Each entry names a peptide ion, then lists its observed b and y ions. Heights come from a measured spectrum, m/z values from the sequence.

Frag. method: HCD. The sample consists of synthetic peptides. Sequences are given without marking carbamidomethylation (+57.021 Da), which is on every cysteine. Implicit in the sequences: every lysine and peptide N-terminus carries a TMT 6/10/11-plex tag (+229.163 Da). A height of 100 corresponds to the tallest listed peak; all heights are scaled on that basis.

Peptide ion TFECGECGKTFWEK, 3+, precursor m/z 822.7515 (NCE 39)
(331.2179, 60) b1
(376.2757, 100) y1
(478.2863, 28) b2
(505.3183, 49) y2
(607.3289, 39) b3
(648.8895, 3) y6^2
(677.4002, 11) y7^2
(691.3976, 48) y3
(757.4155, 19) y8^2
(764.3704, 24) b9^2
(767.3596, 14) b4
(814.8943, 24) b10^2
(821.9368, 5) y9^2
(824.3810, 12) b5
(838.4661, 33) y4
(850.4475, 10) y10^2
(888.4285, 13) b11^2
(930.4629, 16) y11^2
(939.5137, 22) y5
(953.4236, 21) b6
(981.4681, 9) b12^2
(994.9841, 8) y12^2
(1045.9895, 8) b13^2
(1068.5183, 7) y13^2
(1113.4542, 5) b7
(1170.4757, 4) b8

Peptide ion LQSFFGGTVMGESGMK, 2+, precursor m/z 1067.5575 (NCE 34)
(343.2543, 9) b1
(376.2757, 8) y1
(471.3128, 8) b2
(507.3162, 2) y2
(558.3448, 6) b3
(564.3377, 4) y3
(651.3697, 7) y4
(705.4133, 7) b4
(780.4123, 1) y5
(837.4338, 7) y6
(852.4817, 5) b5
(896.4340, 1) y15^2
(909.5032, 2) b6
(966.5247, 2) b7
(968.4742, 6) y7
(1067.5427, 100) y8
(1166.6407, 3) b9
(1168.5903, 1) y9
(1225.6118, 2) y10
(1282.6333, 5) y11
(1297.6812, 2) b10
(1354.7026, 1) b11
(1429.7017, 3) y12
(1483.7452, 1) b12
(1570.7773, 1) b13
(1576.7701, 1) y13
(1627.7987, 1) b14
(1663.8021, 2) y14
(1758.8392, 1) b15
(1791.8607, 1) y15

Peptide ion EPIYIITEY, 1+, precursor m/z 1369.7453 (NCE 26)
(359.2128, 24) b1
(456.2656, 3) b2
(569.3496, 22) b3
(732.4130, 51) b4
(845.4970, 94) b5
(958.5811, 100) b6
(1011.5397, 14) y8
(1059.6288, 39) b7
(1188.6714, 62) b8

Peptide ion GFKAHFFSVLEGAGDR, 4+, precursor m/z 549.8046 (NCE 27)
(175.1190, 9) y1
(209.6059, 2) y4^2
(290.1459, 2) y2
(302.6379, 2) y6^2
(333.8762, 21) b5^3
(347.1674, 14) y3
(359.1799, 13) y7^2
(382.8990, 54) b6^3
(408.7141, 1) y8^2
(418.2045, 11) y4
(431.7812, 13) b4^2
(431.9218, 50) b7^3
(460.9325, 100) b8^3
(475.2259, 93) y5
(493.9553, 42) b9^3
(500.3106, 68) b5^2
(525.7643, 1) y10^2
(531.6500, 31) b10^3
(573.8448, 27) b6^2
(574.6642, 32) b11^3
(593.6713, 11) b12^3
(604.2686, 82) y6
(617.3503, 1) b13^3
(647.3790, 13) b7^2
(674.6998, 1) b15^3
(690.8951, 24) b8^2
(717.3526, 50) y7
(740.4293, 34) b9^2
(796.9713, 10) b10^2
(816.4210, 9) y8
(861.4926, 1) b11^2
(890.0034, 1) b12^2
(903.4531, 19) y9
(1050.5215, 4) y10

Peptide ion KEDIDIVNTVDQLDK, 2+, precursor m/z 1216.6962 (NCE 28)
(376.2757, 100) y1
(491.3027, 21) y2
(587.4281, 17) b1
(604.3867, 13) y3
(636.3842, 2) b7^2
(693.4056, 2) b8^2
(716.4707, 13) b2
(732.4453, 66) y4
(743.9295, 2) b9^2
(793.4637, 1) b10^2
(831.4976, 55) b3
(847.4723, 21) y5
(850.9772, 9) b11^2
(915.0065, 7) b12^2
(944.5817, 10) b4
(946.5406, 7) y6
(971.5485, 3) b13^2
(1029.0620, 11) b14^2
(1047.5884, 9) y7
(1059.6086, 61) b5
(1161.6312, 19) y8
(1172.6927, 19) b6
(1260.6997, 13) y9
(1271.7611, 21) b7
(1373.7838, 32) y10
(1385.8041, 9) b8
(1486.8517, 5) b9
(1488.8107, 9) y11
(1585.9202, 7) b10
(1601.8948, 19) y12
(1700.9471, 33) b11
(1716.9218, 4) y13
(1829.0056, 5) b12
(1845.9644, 5) y14
(1942.0897, 4) b13

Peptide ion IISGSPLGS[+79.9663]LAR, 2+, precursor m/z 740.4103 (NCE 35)
(175.1190, 67) y1
(246.1561, 11) y2
(343.2543, 100) b1
(359.2401, 26) y3
(456.3383, 53) b2
(543.3704, 20) b3
(600.3918, 10) b4
(687.4238, 55) b5
(897.5607, 20) b7
(954.5822, 5) b8

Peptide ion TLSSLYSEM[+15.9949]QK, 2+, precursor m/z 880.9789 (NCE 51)
(331.2179, 100) b1
(376.2757, 23) y1
(444.3019, 48) b2
(504.3343, 11) y2
(531.3340, 61) b3
(618.3660, 51) b4
(731.4501, 19) b5
(894.5134, 8) b6

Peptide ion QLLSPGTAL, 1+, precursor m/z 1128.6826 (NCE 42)
(203.1390, 1) y2
(358.2288, 100) b1
(458.2609, 1) y5
(471.3128, 52) b2
(584.3969, 17) b3
(671.4290, 5) b4

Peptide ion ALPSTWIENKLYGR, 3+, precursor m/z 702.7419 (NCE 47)
(175.1190, 18) y1
(232.1404, 7) y2
(301.2073, 100) b1
(395.2037, 9) y3
(414.2914, 62) b2
(433.2765, 1) y5^2
(490.2979, 4) y6^2
(508.2878, 7) y4
(511.3441, 1) b3
(554.8193, 1) y7^2
(598.3762, 11) b4
(611.3613, 1) y8^2
(699.4238, 14) b5
(704.4009, 2) y9^2
(754.9248, 1) y10^2
(798.4408, 1) y11^2
(846.9672, 2) y12^2
(865.5457, 1) y5
(885.5032, 3) b6
(979.5886, 3) y6
(1108.6312, 4) y7
(1221.7153, 3) y8
(1407.7946, 1) y9

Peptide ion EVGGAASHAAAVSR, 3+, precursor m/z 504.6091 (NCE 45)
(175.1190, 22) y1
(262.1510, 5) y2
(356.1985, 15) y7^2
(359.2128, 20) b1
(361.2194, 4) y3
(399.7145, 4) y8^2
(432.2565, 21) y4
(458.2812, 13) b2
(469.7483, 12) b8^2
(503.2936, 67) y5
(505.2668, 7) b9^2
(515.3027, 12) b3
(527.7731, 3) y12^2
(540.7854, 8) b10^2
(572.3242, 44) b4
(574.3307, 100) y6
(576.3040, 6) b11^2
(643.3613, 71) b5
(711.3896, 16) y7
(714.3984, 52) b6
(798.4217, 11) y8
(801.4304, 50) b7
(869.4588, 3) y9
(1054.5388, 3) y12

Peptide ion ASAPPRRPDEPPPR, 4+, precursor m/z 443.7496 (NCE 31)
(175.1190, 11) y1
(233.6423, 5) y4^2
(272.1717, 5) y2
(301.2073, 2) b1
(322.5329, 3) b7^3
(369.2245, 18) y3
(388.2393, 9) b2
(393.2262, 100) b9^3
(436.2404, 41) b10^3
(459.2765, 25) b3
(466.2773, 53) y4
(468.5913, 12) b11^3
(482.2540, 1) y8^2
(483.2957, 2) b7^2
(491.2637, 2) y13^3
(500.9422, 6) b12^3
(589.3356, 2) b9^2
(595.3198, 13) y5
(702.3833, 1) b11^2
(807.3995, 1) y7

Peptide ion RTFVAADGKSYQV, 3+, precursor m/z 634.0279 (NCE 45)
(118.0863, 15) y1
(193.6393, 13) b1^2
(244.1631, 17) b2^2
(246.1448, 8) y2
(317.6974, 23) b3^2
(367.2315, 40) b4^2
(386.2713, 26) b1
(402.7501, 51) b5^2
(438.2687, 18) b6^2
(487.3190, 10) b2
(495.7821, 100) b7^2
(524.2928, 11) b8^2
(634.3874, 25) b3
(702.9218, 22) b9^2
(733.4558, 32) b4
(746.4378, 11) b10^2
(804.4929, 26) b5
(875.5300, 17) b6
(910.5195, 12) y6
(990.5570, 57) b7
(1047.5785, 24) b8

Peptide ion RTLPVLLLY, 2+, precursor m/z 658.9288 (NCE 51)
(182.0812, 14) y1
(295.1652, 5) y2
(349.2315, 100) b4^2
(386.2713, 25) b1
(398.7657, 29) b5^2
(455.3078, 5) b6^2
(487.3190, 12) b2
(600.4031, 20) b3
(697.4558, 23) b4
(796.5242, 46) b5
(909.6083, 10) b6